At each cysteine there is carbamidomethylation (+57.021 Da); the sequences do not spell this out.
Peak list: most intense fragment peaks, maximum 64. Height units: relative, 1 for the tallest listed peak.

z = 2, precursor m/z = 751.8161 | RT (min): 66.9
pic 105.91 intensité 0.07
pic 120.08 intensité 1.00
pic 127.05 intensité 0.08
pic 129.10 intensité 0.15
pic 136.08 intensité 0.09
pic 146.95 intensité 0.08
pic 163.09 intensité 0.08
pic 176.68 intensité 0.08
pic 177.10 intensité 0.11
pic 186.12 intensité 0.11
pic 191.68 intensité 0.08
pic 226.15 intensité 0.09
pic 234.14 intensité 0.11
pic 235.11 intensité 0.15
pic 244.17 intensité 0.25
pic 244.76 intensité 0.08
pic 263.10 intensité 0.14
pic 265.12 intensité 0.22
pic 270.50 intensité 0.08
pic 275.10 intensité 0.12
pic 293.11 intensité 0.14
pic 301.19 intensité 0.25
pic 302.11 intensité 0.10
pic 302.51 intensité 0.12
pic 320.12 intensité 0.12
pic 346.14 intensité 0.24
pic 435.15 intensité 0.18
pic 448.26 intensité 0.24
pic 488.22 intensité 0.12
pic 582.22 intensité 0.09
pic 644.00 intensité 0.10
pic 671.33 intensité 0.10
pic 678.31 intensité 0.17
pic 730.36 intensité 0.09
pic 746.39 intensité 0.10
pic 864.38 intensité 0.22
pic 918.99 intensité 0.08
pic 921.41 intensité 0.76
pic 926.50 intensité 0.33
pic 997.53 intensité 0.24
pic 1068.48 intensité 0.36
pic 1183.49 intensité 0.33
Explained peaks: {"y2 +PK": 244.17, "y3 +G": 301.19, "y4 +F": 448.26, "y6 +DD": 678.31, "y8 +GW": 921.41, "y9 +F": 1068.48, "y10 +D": 1183.49, "b3 +N(deam)GF": 320.12, "b4 +D": 435.15, "b5 +F": 582.22, "y1-H2O": 129.10, "y2-H2O": 226.15, "b3-H2O": 302.11, "internal-FD-CO": 235.11, "internal-FD": 263.10, "imm F": 120.08}
Best hit: N(deam)GFDFGWDDFGPK
Confidence in the match: 95%
Elemental formula: C71H87N15O22 | Calculated mass: 1501.6150 Da | Error: +1.8 ppm | Matched intensity: 57% | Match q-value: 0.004 | Species: Craspedostauros australis | Order not shown by the fragments: N1-F3, G6-W7, P12-K13

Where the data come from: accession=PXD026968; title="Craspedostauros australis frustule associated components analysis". The biological material was derived from Craspedostauros australis. Proteomic characterization of frustule associated components (FACs) from the fouling diatom Craspedostauros australis, to identify the polypeptide (caFAP1) that forms the cell wall coating. Anion-exchange purified FACs were analysed as gel bands, and the whole urea/DTT cell wall extract was analysed in gel pieces. Sample conditions: material: frustule (cell wall) extract. Enzyme used for proteolysis: trypsin. Instrument | Q Exactive HF.